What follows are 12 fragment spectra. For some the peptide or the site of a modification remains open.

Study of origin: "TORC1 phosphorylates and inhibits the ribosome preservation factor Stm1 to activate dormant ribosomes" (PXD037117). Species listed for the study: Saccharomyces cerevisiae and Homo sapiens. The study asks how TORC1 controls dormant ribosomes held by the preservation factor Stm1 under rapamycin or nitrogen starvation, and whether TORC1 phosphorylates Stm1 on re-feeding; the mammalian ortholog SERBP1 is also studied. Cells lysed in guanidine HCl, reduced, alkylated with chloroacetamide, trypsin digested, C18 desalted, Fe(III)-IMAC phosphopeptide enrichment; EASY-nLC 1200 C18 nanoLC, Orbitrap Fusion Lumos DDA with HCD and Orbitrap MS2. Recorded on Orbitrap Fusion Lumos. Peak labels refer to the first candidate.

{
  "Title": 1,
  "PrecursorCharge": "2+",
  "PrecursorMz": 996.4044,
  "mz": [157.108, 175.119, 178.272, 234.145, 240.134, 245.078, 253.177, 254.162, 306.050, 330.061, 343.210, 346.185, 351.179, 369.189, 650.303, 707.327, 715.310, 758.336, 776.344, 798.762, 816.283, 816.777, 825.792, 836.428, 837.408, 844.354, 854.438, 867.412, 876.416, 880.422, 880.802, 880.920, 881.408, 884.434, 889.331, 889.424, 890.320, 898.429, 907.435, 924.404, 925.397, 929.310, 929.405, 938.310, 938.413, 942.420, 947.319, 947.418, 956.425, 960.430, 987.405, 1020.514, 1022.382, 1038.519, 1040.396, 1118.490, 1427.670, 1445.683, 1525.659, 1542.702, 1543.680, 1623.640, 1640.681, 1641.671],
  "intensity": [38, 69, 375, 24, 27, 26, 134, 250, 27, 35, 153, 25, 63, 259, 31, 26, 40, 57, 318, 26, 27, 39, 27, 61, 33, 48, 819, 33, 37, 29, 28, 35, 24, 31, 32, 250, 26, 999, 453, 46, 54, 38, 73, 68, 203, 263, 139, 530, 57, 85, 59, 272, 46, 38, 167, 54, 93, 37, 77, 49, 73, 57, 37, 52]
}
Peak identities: no ion series assigned
Top candidate: unidentified

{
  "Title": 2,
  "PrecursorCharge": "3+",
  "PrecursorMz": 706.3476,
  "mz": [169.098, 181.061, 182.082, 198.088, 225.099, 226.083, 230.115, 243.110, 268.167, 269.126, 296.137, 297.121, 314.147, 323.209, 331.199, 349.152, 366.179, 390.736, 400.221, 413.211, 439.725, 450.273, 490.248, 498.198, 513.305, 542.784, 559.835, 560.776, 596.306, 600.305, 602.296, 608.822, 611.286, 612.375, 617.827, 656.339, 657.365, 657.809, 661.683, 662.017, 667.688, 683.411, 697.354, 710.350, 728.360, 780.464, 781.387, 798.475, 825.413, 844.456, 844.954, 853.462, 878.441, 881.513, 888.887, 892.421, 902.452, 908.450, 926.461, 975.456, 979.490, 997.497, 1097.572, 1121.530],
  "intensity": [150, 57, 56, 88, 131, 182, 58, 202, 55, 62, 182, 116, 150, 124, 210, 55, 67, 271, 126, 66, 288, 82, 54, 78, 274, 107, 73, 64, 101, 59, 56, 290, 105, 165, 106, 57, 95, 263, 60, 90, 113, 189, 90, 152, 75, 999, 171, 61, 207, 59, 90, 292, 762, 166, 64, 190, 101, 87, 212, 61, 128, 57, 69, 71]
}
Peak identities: no ion series assigned
Top candidate: no confident match

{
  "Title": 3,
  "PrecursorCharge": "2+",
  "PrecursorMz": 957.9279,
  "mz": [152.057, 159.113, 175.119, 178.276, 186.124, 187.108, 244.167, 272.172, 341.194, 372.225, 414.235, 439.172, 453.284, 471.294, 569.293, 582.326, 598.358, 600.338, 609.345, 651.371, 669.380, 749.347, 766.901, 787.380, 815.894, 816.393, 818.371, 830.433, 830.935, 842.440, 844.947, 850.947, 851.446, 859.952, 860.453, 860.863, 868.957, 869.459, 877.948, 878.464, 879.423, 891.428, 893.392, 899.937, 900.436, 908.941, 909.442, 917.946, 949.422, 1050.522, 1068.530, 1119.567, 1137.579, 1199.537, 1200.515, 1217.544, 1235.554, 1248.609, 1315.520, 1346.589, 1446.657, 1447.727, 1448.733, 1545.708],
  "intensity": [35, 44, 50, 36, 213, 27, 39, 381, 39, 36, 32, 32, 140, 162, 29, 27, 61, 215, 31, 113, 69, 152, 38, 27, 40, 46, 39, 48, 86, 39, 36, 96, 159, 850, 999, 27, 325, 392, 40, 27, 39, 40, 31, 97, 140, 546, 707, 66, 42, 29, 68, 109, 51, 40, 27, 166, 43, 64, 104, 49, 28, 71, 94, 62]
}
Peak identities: y1 +R = 175.119, y2 +P = 272.172, y3 +S(+79.97) = 439.172, y6 +PGR = 749.347, y11 = 1315.520, b2 +SV = 187.108, b4 +GK = 372.225, b5 +V = 471.294, b6 +E = 600.338, y3-H3PO4 = 341.194, y6-H3PO4 = 651.371, y7-H3PO4 = 818.371, y11-H3PO4 = 1217.544, y12-H3PO4 = 1346.589, y14-H3PO4++ = 787.380, y15-H3PO4++ = 815.894, b5-H2O = 453.284, b6-H2O = 582.326, b11-H3PO4 = 1068.530, b15-H3PO4 = 1545.708, a2 = 159.113, precursor-H3PO4++ = 908.941, precursor-NH3++ = 949.422, internal-GKVE = 414.235, y15-H3PO4++ 13C = 816.393, precursor-H3PO4++ 13C = 909.442
Top candidate: SVGKVEPSSQS(+79.97)PGRS(+79.97)PR, probability 0.90
Molecular formula: C72H125N25O32P2

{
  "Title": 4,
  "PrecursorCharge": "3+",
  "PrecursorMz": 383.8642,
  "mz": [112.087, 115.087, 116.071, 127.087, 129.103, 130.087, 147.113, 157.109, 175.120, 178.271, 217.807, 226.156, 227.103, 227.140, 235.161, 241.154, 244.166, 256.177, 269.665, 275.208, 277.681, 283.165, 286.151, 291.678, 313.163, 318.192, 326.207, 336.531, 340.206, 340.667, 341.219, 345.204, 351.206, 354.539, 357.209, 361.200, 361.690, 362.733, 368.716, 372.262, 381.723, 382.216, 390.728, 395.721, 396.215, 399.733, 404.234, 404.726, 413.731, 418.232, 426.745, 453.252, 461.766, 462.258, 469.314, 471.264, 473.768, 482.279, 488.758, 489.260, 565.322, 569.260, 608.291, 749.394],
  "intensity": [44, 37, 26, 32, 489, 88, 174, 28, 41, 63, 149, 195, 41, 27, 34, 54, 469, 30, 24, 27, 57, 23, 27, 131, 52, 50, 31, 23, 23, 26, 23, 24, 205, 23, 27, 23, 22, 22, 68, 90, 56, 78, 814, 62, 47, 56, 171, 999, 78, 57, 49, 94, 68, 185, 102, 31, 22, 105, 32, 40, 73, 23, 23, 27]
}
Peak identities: y1 +K = 147.113, y2 +P = 244.166, b2 +RV = 256.177, b5++ +SRT(+79.97) = 340.667, y1-H2O = 129.103, y1-NH3 = 130.087, y2-H2O = 226.156, y2-NH3 = 227.140, y4-NH3 = 453.252, b4-NH3 = 482.279, b4-H2O++ = 241.154, b5-H3PO4++ = 291.678, b6-H3PO4++ = 340.206, b7-H3PO4++ = 404.726, precursor-H3PO4+++ = 351.206, Imm-R-NH3 = 112.087
Top candidate: RVSRT(+79.97)PEPK, probability 0.60; RVS(+79.97)RTPEPK, probability 0.35
The site of the modification is ambiguous.

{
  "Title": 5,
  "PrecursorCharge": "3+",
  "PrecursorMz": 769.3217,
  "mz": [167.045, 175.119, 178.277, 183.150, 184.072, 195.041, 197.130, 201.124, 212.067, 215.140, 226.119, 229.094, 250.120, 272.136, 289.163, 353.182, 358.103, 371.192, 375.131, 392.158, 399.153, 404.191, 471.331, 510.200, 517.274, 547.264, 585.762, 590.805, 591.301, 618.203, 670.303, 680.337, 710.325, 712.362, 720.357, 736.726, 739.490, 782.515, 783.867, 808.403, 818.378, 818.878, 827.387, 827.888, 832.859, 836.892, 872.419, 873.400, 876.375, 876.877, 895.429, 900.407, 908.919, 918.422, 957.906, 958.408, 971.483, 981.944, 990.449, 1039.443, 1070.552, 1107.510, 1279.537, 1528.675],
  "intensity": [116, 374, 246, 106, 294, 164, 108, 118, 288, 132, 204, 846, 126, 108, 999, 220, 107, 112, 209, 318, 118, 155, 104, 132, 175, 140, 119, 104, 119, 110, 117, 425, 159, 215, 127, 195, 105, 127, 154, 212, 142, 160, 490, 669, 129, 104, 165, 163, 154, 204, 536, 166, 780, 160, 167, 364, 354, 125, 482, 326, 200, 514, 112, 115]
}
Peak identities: y1 +R = 175.119, y2 +N = 289.163, y3 +D = 404.191, y4 +I = 517.274, y5 +Y = 680.337, y6 +Q = 808.403, y7 +S = 895.429, y9 +PD = 1107.510, y13++ = 832.859, y14++ +S = 876.375, y15++ +Y = 957.906, y16++ +Y = 1039.443, b2 +NN = 229.094, b3 +Y = 392.158, y2-NH3 = 272.136, y13-H3PO4++ = 783.867, y14-H3PO4++ = 827.387, y15-H3PO4++ = 908.919, y16-H3PO4++ = 990.449, b2-NH3 = 212.067, b3-NH3 = 375.131, y14-H3PO4++ 13C = 827.888, y14++ 13C = 876.877, y15++ 13C = 958.408
Top candidate: NNYYSSRFS(+79.97)PDSQYIDNR, probability 0.90; NNYYSS(+79.97)RFSPDSQYIDNR, probability 0.05
The site of the modification is ambiguous.
Molecular formula: C96H137N28O37P

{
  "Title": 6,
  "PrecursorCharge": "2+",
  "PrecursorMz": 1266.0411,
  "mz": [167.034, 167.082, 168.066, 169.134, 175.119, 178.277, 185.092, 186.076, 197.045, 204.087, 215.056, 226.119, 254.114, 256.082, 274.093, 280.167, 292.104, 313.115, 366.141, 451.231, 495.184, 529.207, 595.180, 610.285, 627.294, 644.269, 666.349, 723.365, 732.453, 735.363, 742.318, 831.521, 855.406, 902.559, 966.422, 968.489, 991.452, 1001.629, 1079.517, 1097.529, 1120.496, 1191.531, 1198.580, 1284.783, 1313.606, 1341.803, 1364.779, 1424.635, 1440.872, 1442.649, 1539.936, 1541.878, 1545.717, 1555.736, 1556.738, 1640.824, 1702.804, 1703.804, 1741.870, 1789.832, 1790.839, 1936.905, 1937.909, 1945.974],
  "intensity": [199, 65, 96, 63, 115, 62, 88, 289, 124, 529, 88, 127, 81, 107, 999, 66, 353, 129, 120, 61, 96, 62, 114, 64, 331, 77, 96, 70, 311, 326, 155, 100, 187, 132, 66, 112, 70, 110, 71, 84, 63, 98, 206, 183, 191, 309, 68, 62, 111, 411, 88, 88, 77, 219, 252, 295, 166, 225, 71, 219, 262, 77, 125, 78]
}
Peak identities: y1 +R = 175.119, y5 = 627.294, y6 +D = 742.318, y7 +L = 855.406, y8 +I = 968.489, y9 +E = 1097.529, y10 +T = 1198.580, y11 +D = 1313.606, y12 +E = 1442.649, y13 +I = 1555.736, y14 +F = 1702.804, y15 +S = 1789.832, y16 +F = 1936.905, b5 = 595.180, y9-H2O = 1079.517, y12-H2O = 1424.635, b2-H3PO4 = 167.082, b3-H3PO4 = 254.114, b6-H3PO4 = 644.269, b9-H3PO4 = 991.452, b10-H3PO4 = 1120.496, y13 13C = 1556.738, y14 13C = 1703.804, y15 13C = 1790.839, y16 13C = 1937.909
Top candidate: S(+79.97)PSQDFSFIEDTEILDSAMYR, probability 0.70; SPS(+79.97)QDFSFIEDTEILDSAMYR, probability 0.30
The site of the modification is ambiguous.

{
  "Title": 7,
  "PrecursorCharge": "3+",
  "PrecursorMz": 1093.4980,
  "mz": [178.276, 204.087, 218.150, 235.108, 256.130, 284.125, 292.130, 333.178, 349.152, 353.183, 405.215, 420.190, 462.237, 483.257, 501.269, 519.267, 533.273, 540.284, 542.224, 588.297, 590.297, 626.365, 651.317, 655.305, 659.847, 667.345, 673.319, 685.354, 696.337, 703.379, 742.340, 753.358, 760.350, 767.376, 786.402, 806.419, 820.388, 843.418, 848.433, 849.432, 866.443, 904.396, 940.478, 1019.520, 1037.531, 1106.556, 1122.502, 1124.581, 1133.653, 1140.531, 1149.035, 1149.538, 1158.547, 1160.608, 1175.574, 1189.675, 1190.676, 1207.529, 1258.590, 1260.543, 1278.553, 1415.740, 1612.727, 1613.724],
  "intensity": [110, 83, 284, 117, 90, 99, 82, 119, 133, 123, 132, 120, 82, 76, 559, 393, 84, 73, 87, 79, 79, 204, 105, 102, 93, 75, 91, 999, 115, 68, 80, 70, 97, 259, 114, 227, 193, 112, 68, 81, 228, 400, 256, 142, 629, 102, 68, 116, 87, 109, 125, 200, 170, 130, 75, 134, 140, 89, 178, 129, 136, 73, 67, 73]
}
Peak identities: no ion series assigned
Top candidate: no confident match

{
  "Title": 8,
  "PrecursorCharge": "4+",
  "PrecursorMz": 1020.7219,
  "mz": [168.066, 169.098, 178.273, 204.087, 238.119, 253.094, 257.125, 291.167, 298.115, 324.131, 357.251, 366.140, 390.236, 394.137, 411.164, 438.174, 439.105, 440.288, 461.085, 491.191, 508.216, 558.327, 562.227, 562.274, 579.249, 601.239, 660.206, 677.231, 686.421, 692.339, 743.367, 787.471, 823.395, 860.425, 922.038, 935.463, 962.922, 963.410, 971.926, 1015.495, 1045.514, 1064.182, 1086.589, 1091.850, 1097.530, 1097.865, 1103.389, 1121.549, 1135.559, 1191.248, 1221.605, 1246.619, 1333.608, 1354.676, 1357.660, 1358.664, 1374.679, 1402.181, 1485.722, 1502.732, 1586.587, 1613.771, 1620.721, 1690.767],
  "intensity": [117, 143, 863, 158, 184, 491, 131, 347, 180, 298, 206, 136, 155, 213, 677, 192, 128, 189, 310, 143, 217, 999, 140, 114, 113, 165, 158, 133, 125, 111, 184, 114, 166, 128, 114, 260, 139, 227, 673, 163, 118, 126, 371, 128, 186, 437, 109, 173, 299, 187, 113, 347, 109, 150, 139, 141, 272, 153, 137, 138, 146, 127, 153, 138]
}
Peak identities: no ion series assigned
Top candidate: no peptide assigned

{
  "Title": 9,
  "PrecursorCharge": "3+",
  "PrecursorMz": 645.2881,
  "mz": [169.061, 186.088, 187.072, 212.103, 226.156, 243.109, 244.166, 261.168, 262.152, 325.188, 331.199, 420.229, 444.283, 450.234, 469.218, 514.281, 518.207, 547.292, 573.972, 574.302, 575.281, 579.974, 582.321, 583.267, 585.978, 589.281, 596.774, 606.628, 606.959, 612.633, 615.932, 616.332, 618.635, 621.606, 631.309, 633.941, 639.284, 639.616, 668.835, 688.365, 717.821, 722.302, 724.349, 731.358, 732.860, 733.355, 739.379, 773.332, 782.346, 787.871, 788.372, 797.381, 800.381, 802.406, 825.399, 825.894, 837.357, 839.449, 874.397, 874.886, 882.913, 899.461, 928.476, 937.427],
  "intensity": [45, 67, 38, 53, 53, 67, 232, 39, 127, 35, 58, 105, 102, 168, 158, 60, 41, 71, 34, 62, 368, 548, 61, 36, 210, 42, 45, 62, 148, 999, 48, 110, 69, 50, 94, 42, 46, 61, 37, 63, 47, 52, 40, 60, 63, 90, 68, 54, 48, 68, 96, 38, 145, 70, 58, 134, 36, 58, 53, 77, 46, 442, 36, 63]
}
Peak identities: no ion series assigned
Top candidate: unidentified

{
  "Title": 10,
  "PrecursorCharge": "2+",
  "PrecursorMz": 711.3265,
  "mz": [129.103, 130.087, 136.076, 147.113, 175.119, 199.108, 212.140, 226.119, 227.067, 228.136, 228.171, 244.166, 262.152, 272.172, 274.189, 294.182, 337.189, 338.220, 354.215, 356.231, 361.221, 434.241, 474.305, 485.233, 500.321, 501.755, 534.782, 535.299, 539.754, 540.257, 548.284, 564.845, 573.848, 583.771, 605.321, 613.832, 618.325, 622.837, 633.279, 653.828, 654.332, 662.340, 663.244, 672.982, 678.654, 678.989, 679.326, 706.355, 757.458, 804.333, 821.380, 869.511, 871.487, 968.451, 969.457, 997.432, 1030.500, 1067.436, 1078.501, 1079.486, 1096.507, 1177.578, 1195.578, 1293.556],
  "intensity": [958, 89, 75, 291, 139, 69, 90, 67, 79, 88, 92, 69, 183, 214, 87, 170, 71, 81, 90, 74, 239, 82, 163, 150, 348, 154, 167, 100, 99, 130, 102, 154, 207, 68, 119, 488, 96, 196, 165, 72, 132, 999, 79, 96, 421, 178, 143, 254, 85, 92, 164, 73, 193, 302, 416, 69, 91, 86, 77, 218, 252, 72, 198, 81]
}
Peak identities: y1 +K = 147.113, y2 +F = 294.182, y7 = 804.333, y11 = 1293.556, b2 +KV = 228.171, b3 +Q = 356.231, b5 +FD = 618.325, y1-H2O = 129.103, y1-NH3 = 130.087, y4-H3PO4 = 434.241, y5-H3PO4 = 548.284, y7-H3PO4 = 706.355, y8-H3PO4 = 821.380, y9-H3PO4 = 968.451, y10-H3PO4 = 1096.507, y11-H3PO4 = 1195.578, b3-H2O = 338.220, b10-H3PO4 = 1030.500, b11-H3PO4 = 1177.578, precursor-H3PO4++ = 662.340
Top candidate: KVQFDGTNS(+79.97)AFK, probability 0.95
Molecular formula: C60H93N16O22P

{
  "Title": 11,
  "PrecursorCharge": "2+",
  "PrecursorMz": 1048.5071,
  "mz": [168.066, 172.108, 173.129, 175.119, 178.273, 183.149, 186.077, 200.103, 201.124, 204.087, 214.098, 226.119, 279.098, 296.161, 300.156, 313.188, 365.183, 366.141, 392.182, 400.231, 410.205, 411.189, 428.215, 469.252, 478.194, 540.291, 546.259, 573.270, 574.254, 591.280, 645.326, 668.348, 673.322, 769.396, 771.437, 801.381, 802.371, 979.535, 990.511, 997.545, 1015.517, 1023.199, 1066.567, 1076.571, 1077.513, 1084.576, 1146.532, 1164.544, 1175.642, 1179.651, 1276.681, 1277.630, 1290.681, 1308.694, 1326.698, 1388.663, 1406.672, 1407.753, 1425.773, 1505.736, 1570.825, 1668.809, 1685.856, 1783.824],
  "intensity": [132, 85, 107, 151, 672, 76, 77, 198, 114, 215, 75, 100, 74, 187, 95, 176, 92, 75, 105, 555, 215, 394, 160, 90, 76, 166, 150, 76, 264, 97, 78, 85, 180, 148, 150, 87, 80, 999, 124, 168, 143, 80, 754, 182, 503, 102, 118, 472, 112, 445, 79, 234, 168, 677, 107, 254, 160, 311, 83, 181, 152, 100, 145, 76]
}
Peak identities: y1 +R = 175.119, y3 +PQ = 400.231, y9 = 1077.513, y10 +S = 1164.544, y11 +L = 1277.630, y12 +E = 1406.672, y13 +V = 1505.736, y14 +Y = 1668.809, y15 +D = 1783.824, b2 +QA = 200.103, b3 +L = 313.188, b4 +D = 428.215, b5 +Y = 591.280, y4-H3PO4 = 469.252, y5-H3PO4 = 540.291, y6-H3PO4 = 668.348, y7-H3PO4 = 769.396, y9-H3PO4 = 979.535, y10-H3PO4 = 1066.567, y10-H2O = 1146.532, y11-H3PO4 = 1179.651, y12-H3PO4 = 1308.694, y12-H2O = 1388.663, y13-H3PO4 = 1407.753, y14-H3PO4 = 1570.825, y15-H3PO4 = 1685.856, b3-NH3 = 296.161, b4-H2O = 410.205, b4-NH3 = 411.189, b5-H2O = 573.270, b5-NH3 = 574.254, b6-NH3 = 673.322, b7-H2O = 801.381, b7-NH3 = 802.371, a2 = 172.108, internal-LS-CO = 173.129, internal-LS = 201.124, internal-PQ = 226.119, internal-DY = 279.098, internal-ALD = 300.156, internal-LDY = 392.182
Top candidate: QALDYVELSPLTQAS(+79.97)PQR, probability 0.99
Molecular formula: C88H143N24O33P

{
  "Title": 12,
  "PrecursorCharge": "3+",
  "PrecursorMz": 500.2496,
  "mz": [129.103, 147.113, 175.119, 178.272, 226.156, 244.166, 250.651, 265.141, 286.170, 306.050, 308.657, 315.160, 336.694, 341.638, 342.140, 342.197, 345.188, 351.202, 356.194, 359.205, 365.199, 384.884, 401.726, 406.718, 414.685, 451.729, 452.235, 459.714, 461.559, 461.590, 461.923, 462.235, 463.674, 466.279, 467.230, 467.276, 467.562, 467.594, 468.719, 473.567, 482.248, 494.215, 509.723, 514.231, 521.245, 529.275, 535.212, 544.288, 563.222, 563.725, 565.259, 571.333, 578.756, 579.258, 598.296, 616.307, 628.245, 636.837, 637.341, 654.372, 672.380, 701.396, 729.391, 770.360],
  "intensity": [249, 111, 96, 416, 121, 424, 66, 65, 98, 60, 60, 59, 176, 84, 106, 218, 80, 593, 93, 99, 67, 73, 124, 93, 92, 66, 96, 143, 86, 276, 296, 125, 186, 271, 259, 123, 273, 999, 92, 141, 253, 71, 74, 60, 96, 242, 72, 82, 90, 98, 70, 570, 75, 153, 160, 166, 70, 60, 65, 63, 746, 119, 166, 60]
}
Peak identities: y1 +K = 147.113, y6 = 770.360, b4 = 529.275, b4++ = 265.141, b5 +S = 616.307, b5++ = 308.657, b6 +L = 729.391, b6++ = 365.199, y1-H2O = 129.103, y4-H3PO4++ = 250.651, y5-H3PO4 = 571.333, y5-H3PO4++ = 286.170, y6-H3PO4 = 672.380, y6-H3PO4++ = 336.694, b5-H2O = 598.296, b6-H2O++ = 356.194, b7-H2O++ = 406.718, a6 = 701.396, precursor-H3PO4+++ = 467.594
Top candidate: RKEDSLTAS(+79.97)QRK, probability 0.90; RKEDSLT(+79.97)ASQRK, probability 0.05
The site of the modification is ambiguous.
Molecular formula: C57H104N21O24P